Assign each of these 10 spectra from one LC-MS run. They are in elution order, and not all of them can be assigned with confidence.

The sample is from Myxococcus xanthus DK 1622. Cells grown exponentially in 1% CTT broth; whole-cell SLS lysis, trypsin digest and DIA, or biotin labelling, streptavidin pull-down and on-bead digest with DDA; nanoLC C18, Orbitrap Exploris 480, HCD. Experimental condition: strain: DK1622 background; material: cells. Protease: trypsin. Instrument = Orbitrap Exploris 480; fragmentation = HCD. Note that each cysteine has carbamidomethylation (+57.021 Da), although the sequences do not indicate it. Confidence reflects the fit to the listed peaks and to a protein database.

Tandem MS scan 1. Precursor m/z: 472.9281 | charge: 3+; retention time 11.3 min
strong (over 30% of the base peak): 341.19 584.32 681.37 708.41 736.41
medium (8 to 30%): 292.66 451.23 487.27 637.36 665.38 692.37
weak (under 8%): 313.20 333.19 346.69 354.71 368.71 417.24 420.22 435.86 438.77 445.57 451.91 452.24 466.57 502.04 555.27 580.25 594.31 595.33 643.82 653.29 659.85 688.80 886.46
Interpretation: VGRPPSAAPPGPSAR
Match probability: 90%
Elemental formula: C61H101N21O18 | Share of listed intensity explained: 75% | Bond coverage: 6 of 14 | Protein's organism: Myxococcus xanthus
Fragment assignments: y_3 333.19, y_5 487.27, y_6 584.32, y_6++ 292.66, y_7 681.37, y_7++ 341.19, b_3 313.20, b_7 665.38, b_8 736.41, b_8++ 368.71, b_9++ 417.24, a_8 708.41

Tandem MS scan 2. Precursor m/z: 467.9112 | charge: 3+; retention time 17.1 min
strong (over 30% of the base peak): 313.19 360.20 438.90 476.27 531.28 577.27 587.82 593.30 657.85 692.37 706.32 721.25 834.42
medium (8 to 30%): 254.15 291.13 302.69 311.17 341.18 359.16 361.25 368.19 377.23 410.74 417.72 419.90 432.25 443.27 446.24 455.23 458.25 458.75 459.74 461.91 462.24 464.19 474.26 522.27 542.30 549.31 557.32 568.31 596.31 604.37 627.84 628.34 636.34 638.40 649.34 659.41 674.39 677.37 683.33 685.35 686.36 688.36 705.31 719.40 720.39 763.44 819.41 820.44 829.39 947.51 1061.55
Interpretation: SGT(-18.01)LNLDDKDITK
Match probability: 80%
Alternatives: S(-18.01)GTLNLDDKDITK, probability 10%
Protein's organism: Myxococcus xanthus
Fragment assignments (first sequence): y_3 361.25, y_4 476.27, y_5 604.37, y_5++ 302.69, y_6 719.40, y_6++ 360.20, y_7 834.42, y_7++ 417.72, y_8 947.51, y_8++ 474.26, y_9 1061.55, y_9++ 531.28, y_10++ 587.82, y_12++ 657.85, y_12+++ 438.90, b_4 341.18, b_5 455.23, b_6 568.31, b_7 683.33, y_9-H2O++ 522.27, y_12-NH3++ 649.34, a_4 313.19, precursor-H2O+++ 461.91, precursor-NH3+++ 462.24, int GT(-18.01)L 254.15, int T(-18.01)LN 311.17, int DDK 359.16, int GT(-18.01)LN 368.19

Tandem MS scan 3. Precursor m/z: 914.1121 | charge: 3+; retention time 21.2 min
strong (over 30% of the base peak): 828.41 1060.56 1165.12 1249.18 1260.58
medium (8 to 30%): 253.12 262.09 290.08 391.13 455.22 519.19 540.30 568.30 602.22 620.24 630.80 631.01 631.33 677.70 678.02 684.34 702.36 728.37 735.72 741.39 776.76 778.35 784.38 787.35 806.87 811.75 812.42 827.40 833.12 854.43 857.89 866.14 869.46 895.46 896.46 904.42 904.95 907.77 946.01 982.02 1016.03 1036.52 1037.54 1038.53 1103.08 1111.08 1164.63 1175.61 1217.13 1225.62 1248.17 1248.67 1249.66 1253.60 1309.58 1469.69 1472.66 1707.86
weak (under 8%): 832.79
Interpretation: CETGATPTITPEPSTVKVSDYGTATR with an M+1 precursor
Match probability: 90%
Elemental formula: C115H187N31O44S | Share of listed intensity explained: 27% | Bond coverage: 7 of 25 | Protein's organism: Myxococcus xanthus
Fragment assignments: y_14++ 741.39, y_16 1707.86, y_16++ 854.43, y_17++ 904.95, y_20++ 1060.56, y_21++ 1111.08, y_24++ 1225.62, b_2 290.08, b_3 391.13, b_5 519.19, b_6 620.24, y_13-NH3++ 684.34, y_24-NH3++ 1217.13, b_6-H2O 602.22, a_2 262.09, precursor-H2O+++ 907.77

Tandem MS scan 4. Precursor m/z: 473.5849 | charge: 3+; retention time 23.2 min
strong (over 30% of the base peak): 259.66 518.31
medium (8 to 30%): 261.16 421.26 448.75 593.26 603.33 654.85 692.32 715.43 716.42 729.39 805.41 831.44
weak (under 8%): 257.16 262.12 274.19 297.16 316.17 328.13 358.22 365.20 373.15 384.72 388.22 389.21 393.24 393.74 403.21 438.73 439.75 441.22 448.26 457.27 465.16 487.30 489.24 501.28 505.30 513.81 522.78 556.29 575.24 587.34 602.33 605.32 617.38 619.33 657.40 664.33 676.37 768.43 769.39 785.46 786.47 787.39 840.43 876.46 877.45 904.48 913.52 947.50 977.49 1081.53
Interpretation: LFNPAFPDDVKR
Match probability: 75%
Fragment assignments: y_6 729.39, y_6++ 365.20, y_7 876.46, y_7++ 438.73, y_8 947.50, y_9++ 522.78, b_2 261.16

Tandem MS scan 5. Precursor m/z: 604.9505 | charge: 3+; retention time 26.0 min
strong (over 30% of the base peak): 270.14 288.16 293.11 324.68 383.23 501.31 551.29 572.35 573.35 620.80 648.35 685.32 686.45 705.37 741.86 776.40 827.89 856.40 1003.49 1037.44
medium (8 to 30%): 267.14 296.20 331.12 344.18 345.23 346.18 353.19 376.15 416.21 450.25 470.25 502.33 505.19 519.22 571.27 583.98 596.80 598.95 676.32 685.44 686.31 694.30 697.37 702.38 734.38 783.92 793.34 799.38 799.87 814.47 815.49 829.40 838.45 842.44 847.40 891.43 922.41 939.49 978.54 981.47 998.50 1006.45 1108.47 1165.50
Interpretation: TGGDLEVIDDAGPTFQR, carrying a sodium ion in place of a proton (+21.982 Da) at an undetermined site
Match probability: 90%
Protein's organism: Myxococcus xanthus
Fragment assignments: y_3 450.25, y_4 551.29, y_5 648.35, y_5++ 324.68, y_6 705.37, y_6++ 353.19, y_7 776.40, y_8 891.43, y_10++ 571.27, y_11++ 620.80, y_12++ 685.32, y_13++ 741.86, y_14++ 799.38, y_15++ 827.89, y_16++ 856.40, b_4 331.12, b_9 922.41, b_10 1037.44, b_11 1108.47, b_12 1165.50, y_4-H2O++ 267.14, y_6-H2O++ 344.18, y_12-H2O++ 676.32, y_16-H2O++ 847.40, precursor-H2O+++ 598.95, int PTF 346.18

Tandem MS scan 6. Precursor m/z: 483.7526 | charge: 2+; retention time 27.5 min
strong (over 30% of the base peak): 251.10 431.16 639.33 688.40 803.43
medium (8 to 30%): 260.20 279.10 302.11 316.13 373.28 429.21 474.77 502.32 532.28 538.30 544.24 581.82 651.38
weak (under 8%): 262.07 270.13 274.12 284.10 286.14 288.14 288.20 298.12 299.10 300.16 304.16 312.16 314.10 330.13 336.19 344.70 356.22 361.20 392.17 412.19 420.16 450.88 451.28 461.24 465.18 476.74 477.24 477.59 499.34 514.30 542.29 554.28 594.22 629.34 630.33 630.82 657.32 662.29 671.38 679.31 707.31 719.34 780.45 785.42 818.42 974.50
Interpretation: YDWELIK
Match probability: 98%
Elemental formula: C47H67N9O13 | Share of listed intensity explained: 73% | Bond coverage: 5 of 6 | Protein's organism: Myxococcus xanthus
Fragment assignments: y_2 260.20, y_3 373.28, y_4 502.32, y_5 688.40, y_5++ 344.70, y_6 803.43, b_2 279.10, b_3 465.18, b_4 594.22, y_5-NH3 671.38, y_5-NH3++ 336.19, y_6-H2O 785.42, a_2 251.10, int DW-CO 274.12, int WE-CO 288.14, int WE-H2O 298.12, int DW 302.11, int WE 316.13, int ELI 356.22, int WEL 429.21, int DWE 431.16, int WELI 542.29, int DWEL 544.24

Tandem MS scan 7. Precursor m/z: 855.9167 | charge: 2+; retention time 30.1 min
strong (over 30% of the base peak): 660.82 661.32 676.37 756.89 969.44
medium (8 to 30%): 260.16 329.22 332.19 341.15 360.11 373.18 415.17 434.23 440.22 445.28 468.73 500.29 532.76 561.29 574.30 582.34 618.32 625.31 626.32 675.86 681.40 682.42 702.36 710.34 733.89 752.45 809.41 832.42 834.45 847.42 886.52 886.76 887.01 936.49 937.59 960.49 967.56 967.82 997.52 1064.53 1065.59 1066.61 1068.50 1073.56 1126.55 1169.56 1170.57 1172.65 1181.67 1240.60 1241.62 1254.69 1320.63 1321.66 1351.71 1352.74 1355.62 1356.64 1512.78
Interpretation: LAGGFQQYAQGQAMLGA
Match probability: 90%
Elemental formula: C75H115N21O23S | Share of listed intensity explained: 7% | Bond coverage: 5 of 16 | Protein's organism: Myxococcus xanthus
Fragment assignments: y_3 260.16, b_6 574.30, b_7 702.36, b_10 1064.53, b_13 1320.63, precursor-NH3++ 847.42

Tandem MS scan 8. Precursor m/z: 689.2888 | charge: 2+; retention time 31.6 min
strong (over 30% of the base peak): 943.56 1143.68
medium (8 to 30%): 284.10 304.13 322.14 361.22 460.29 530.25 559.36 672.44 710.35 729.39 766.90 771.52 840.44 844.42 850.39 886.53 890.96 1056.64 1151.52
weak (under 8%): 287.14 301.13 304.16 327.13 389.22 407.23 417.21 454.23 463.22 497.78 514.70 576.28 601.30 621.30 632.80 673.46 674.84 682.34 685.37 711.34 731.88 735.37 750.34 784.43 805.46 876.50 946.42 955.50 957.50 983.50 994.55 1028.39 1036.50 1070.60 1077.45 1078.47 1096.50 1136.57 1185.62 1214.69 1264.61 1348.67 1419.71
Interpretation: WNMGWMHDTLS
Match probability: 35%
Fragment assignments: y_8 946.42, y_9 1077.45, b_2 301.13, b_2-NH3 284.10

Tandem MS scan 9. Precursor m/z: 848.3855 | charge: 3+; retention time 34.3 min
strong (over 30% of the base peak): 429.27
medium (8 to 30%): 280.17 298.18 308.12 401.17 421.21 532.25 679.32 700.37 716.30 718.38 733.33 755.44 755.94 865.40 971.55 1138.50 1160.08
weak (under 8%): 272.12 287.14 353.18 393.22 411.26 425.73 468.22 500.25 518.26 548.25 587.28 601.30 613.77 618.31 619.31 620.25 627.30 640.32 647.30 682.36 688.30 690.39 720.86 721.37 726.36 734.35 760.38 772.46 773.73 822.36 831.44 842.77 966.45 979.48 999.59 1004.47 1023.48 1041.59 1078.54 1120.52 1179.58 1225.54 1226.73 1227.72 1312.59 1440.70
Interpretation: VGDEVFIEDLNSSN(+0.98)GTWFNNER
Match probability: 90%
Elemental formula: C110H159N29O41 | Share of listed intensity explained: 20% | Bond coverage: 12 of 21 | Protein's organism: Myxococcus xanthus
Fragment assignments: y_4 532.25, y_5 679.32, y_6 865.40, y_7 966.45, y_8 1023.48, y_9 1138.50, y_10 1225.54, b_3 272.12, b_4 401.17, b_6 647.30, b_7 760.38, b_9 1004.47, y_2-NH3 287.14, a_6 619.31

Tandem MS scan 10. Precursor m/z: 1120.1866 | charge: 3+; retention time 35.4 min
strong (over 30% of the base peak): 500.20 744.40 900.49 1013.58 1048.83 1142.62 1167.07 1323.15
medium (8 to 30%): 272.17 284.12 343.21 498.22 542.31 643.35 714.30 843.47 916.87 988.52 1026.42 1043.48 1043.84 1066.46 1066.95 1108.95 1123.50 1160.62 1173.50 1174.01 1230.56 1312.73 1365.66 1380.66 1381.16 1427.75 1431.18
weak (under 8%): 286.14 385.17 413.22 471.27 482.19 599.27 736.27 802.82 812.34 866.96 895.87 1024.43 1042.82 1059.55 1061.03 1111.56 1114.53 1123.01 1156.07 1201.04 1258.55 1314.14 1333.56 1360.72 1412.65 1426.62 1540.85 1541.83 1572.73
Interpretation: VDPGETDPTNPDTDGDGLLDGLELGVTTAQAPR, carrying a sodium ion in place of a proton (+21.982 Da) at an undetermined site
Match probability: 90%
Protein's organism: Myxococcus xanthus
Fragment assignments: y_2 272.17, y_3 343.21, y_4 471.27, y_5 542.31, y_6 643.35, y_7 744.40, y_8 843.47, y_9 900.49, y_10 1013.58, y_11 1142.62, y_13 1312.73, y_14 1427.75, y_15 1540.85, y_21++ 1061.03, y_23++ 1167.07, y_26++ 1323.15, y_27++ 1380.66, y_28++ 1431.18, y_31++ 1572.73, y_31+++ 1048.83, b_5 498.22, b_6 599.27, b_7 714.30, b_10 1026.42, b_11 1123.50, y_26-H2O++ 1314.14, precursor-NH3+++ 1114.53, int PGE 284.12, int LDG 286.14, int PGET 385.17, int PGETD 500.20, y_27++ iso1 1381.16